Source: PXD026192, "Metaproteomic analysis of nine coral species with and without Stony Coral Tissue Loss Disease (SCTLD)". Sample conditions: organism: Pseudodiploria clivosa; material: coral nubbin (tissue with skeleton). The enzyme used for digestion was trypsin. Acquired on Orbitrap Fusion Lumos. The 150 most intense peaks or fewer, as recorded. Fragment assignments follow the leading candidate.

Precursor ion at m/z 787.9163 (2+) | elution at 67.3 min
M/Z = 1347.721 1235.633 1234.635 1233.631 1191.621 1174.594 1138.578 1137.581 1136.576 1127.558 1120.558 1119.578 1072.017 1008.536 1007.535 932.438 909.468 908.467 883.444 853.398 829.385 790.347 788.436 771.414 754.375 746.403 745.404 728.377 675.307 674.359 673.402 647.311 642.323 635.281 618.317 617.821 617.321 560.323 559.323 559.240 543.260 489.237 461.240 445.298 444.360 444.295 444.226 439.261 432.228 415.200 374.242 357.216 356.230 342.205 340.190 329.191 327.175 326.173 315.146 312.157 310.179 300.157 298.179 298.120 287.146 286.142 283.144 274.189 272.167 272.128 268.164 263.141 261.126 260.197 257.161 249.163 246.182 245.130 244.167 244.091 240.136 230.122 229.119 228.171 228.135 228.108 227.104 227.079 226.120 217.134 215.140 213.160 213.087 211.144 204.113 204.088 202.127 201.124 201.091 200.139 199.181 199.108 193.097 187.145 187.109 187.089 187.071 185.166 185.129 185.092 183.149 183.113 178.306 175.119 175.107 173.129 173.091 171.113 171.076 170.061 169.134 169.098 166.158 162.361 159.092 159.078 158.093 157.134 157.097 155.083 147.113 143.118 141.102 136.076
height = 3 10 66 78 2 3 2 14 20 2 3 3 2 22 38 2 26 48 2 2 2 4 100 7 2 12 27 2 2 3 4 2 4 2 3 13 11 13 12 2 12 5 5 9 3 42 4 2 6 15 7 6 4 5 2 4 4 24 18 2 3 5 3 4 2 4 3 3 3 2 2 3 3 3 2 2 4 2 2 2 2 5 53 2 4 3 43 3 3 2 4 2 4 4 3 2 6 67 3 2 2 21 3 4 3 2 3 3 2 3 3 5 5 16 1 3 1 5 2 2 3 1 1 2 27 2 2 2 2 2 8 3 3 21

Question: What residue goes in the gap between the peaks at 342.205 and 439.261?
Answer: With a residue mass of 97.053, proline (P) matches the gap of 97.056.

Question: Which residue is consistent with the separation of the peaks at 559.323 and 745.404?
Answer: Gap of 186.081 observed, consistent with residue mass 186.079 for tryptophan (W).

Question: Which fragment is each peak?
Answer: y1 +R at 175.119; y2 +V at 274.189; y4 +GL at 444.295; y5 +N(+0.98) at 559.323; y6 +W at 745.404; y7 +Y at 908.467; y8 +V at 1007.535; y9 +E at 1136.576; y10 +P at 1233.631; y10^2+ at 617.321; b2 +DI at 229.119; b3 +L at 342.205; b4 +P at 439.261; y1-17 at 158.093; y2-17 at 257.161; y6-17 at 728.377; a2 at 201.124; internal-GL-28 at 143.118; internal-GL at 171.113; internal-LP-28 at 183.149; internal-LV-28 at 185.166; internal-PE-28 at 199.108; internal-LP at 211.144; internal-LV at 213.160; internal-PE at 227.104; internal-VY at 263.141; internal-N(+0.98)GL at 286.142; internal-PEV at 326.173; internal-LPE at 340.190; internal-PEVY at 489.237; internal-PEVYWN(+0.98) at 790.347; imm. Y at 136.076; imm. W at 159.092; a2 iso1 at 202.127; internal-PE iso1 at 228.108; b2 iso1 at 230.122; internal-PEV iso1 at 327.175; y4 iso1 at 445.298; y10^2+ iso1 at 617.821; y10^2+ iso2 at 618.317; y6 iso1 at 746.403; y7 iso1 at 909.468; y8 iso1 at 1008.536; y9 iso1 at 1137.581; y9 iso2 at 1138.578; y10 iso1 at 1234.635; y10 iso2 at 1235.633

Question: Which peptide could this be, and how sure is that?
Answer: DILPEVYWN(+0.98)GLVR
Conf.: 99%